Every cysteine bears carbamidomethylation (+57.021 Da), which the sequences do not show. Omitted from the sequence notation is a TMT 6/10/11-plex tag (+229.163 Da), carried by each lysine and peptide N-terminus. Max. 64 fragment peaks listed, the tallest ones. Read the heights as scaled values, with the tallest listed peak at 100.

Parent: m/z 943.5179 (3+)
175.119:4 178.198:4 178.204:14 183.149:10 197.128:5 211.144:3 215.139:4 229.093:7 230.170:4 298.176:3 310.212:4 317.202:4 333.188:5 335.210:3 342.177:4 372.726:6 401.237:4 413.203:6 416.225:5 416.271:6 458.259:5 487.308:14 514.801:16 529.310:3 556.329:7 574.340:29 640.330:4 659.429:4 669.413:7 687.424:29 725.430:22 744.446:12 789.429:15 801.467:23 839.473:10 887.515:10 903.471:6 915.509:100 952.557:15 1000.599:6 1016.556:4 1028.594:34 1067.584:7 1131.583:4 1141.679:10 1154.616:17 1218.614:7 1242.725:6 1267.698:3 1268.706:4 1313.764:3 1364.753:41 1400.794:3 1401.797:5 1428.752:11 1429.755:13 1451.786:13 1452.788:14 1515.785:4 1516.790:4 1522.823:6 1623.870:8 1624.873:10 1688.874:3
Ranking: {"SVASIGGNIITASPISDLNPVLM(ox)ASR": "confident, 99%"}
Modified residues: oxidation on M23; Precursor error: +0.1 ppm; Intensity explained: 92%; Bond coverage: 20 of 25; Precursor neutral mass: 2827.532 Da; Order not shown by the fragments: P14-I15, P20-M23, A24-S25
Peak annotations:
175.119 4 y1
178.198 4 unassigned
178.204 14 unassigned
183.149 10 PI-CO internal
197.128 5 PV internal
211.144 3 PI internal
215.139 4 IT internal
229.093 7 GGN internal
230.170 4 cleaved tag
298.176 3 SPI internal
310.212 4 PVL internal
317.202 4 b1
333.188 5 y3
335.210 3 unassigned
342.177 4 IGGN internal
372.726 6 unassigned
401.237 4 unassigned
413.203 6 PISD internal
416.225 5 y4-CH4SO
416.271 6 b2
458.259 5 unassigned
487.308 14 b3
514.801 16 unassigned
529.310 3 y5-CH4SO
556.329 7 b4-H2O
574.340 29 b4
640.330 4 PISDLN internal
659.429 4 a5
669.413 7 b5-H2O
687.424 29 b5
725.430 22 y7-CH4SO
744.446 12 b6
789.429 15 y7
801.467 23 b7
839.473 10 y8-CH4SO
887.515 10 a8
903.471 6 y8
915.509 100 b8
952.557 15 y9-CH4SO
1000.599 6 a9
1016.556 4 y9
1028.594 34 b9
1067.584 7 y10-CH4SO
1131.583 4 y10
1141.679 10 b10
1154.616 17 y11-CH4SO
1218.614 7 y11
1242.725 6 b11
1267.698 3 y12-CH4SO
1268.706 4 y12-CH4SO M+1
1313.764 3 b12
1364.753 41 y13-CH4SO
1400.794 3 b13
1401.797 5 b13 M+1
1428.752 11 y13
1429.755 13 y13 M+1
1451.786 13 y14-CH4SO
1452.788 14 y14-CH4SO M+1
1515.785 4 y14
1516.790 4 y14 M+1
1522.823 6 y15-CH4SO
1623.870 8 y16-CH4SO
1624.873 10 y16-CH4SO M+1
1688.874 3 unassigned

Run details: The sample analysed here came from Mus musculus. The peptides result from digestion with trypsin. The instrument in this experiment was Orbitrap Fusion Lumos; ions were fragmented by HCD.